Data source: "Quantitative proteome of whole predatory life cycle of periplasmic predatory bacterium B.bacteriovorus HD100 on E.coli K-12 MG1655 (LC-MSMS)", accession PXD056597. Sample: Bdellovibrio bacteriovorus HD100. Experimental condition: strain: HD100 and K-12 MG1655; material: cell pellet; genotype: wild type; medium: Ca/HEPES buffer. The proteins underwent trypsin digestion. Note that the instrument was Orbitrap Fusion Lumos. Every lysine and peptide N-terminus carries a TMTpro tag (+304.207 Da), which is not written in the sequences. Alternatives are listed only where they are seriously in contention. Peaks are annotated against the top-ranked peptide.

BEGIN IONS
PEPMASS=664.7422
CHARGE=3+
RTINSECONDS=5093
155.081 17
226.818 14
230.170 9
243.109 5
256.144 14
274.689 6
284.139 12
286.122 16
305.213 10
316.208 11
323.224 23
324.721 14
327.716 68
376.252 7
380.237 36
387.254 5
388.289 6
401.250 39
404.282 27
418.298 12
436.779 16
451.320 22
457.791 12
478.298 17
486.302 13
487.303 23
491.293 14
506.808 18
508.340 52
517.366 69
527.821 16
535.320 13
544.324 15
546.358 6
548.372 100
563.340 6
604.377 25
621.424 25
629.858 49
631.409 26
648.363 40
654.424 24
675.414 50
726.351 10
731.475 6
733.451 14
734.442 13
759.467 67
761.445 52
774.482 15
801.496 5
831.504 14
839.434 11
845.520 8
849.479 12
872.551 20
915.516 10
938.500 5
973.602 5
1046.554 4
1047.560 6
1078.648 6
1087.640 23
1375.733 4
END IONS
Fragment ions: 451.320 -> y1 +K | 508.340 -> y2 +G | 621.424 -> y3 +I | 1078.648 -> y8 | 418.298 -> b1 +L | 517.366 -> b2 +V | 654.424 -> b3 +H | 327.716 -> b3^2+ | 801.496 -> b4 +F | 401.250 -> b4^2+ | 457.791 -> b5^2+ +L | 486.302 -> b6^2+ +G | 629.858 -> b9^2+ +TAD | 527.821 -> b7-H2O^2+ | 563.340 -> b8-H2O^2+ | 305.213 -> cleaved tag
Putative peptide: LVHFLGTADLIGK - confident
Molecular formula: C81[13C]14H156N18[15N]4O23
Monoisotopic mass: 1991.2065 Da
Explained intensity: 33%
Bonds covered: 10 of 12
From protein: tRNA-2-methylthio-N(6)-dimethylallyladenosine synthase (miaB, Q6MLC6)
Organism: Bdellovibrio bacteriovorus